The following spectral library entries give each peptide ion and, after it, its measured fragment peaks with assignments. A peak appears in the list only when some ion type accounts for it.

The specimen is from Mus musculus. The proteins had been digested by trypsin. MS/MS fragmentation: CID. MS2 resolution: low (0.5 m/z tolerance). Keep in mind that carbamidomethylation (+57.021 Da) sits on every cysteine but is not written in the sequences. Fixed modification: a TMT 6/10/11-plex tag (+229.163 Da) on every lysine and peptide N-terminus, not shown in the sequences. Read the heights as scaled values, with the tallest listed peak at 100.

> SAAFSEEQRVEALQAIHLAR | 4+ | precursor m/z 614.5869
359.19	20	y3
360.26	4	y3 isotope
459.20	8	b3
496.18	90	y4
497.17	23	y4 isotope
606.12	38	b4
609.02	37	y5
667.82	13	b10++
680.27	42	y6
681.18	19	y6 isotope
732.22	26	b11++
768.35	94	b12++
822.43	10	b6
824.56	100	b13++
888.82	40	b14++
924.27	97	b15++
951.18	9	b7
980.72	42	b16++
Confidence: 99%